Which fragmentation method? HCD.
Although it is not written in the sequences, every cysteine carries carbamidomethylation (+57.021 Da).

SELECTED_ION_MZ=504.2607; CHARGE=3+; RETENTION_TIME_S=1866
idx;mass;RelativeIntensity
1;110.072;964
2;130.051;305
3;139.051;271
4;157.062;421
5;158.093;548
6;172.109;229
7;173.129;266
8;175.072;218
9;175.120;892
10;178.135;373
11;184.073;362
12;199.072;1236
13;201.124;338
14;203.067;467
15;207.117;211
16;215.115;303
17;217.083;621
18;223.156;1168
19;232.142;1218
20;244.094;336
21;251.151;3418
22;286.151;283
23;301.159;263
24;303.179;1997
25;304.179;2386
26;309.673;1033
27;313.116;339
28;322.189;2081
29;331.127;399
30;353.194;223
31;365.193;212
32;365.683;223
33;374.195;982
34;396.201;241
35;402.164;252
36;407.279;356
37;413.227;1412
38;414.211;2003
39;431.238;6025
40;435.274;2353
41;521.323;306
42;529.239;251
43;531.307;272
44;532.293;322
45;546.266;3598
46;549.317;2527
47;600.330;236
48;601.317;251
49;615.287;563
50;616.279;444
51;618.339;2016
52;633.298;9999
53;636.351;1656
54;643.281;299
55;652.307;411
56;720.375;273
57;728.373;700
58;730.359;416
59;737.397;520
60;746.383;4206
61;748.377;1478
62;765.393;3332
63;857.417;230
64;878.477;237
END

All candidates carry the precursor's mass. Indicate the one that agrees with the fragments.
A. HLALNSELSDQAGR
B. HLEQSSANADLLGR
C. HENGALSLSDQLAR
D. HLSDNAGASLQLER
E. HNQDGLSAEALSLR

Answer: A, HLALNSELSDQAGR.

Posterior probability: 99%
Ion assignments:
633.298,y6
431.238,y4
746.383,y7
546.266,y5
251.151,b2
765.393,b7
549.317,b5
304.179,b3-H2O
435.274,b4
322.189,b3
618.339,b6-H2O
414.211,y4-NH3
303.179,y3
636.351,b6
413.227,y4-H2O
199.072,internal-SE-H2O
232.142,y2
223.156,a2
309.673,b6-H2O 2+
374.195,b7-H2O 2+
110.072,Imm-H
175.120,y1
728.373,y7-H2O
217.083,internal-SE
615.287,y6-H2O
158.093,y1-NH3
737.397,a7
203.067,internal-SD
331.127,internal-NSE
407.279,a4
313.116,internal-NSE-H2O
201.124,internal-LS
244.094,internal-DQ
532.293,b5-NH3
521.323,a5
215.115,y2-NH3
286.151,y3-NH3
531.307,b5-H2O
173.129,internal-LS-CO
402.164,internal-SDQA
529.239,y5-NH3
878.477,b8
857.417,y8-H2O
175.072,internal-SD-CO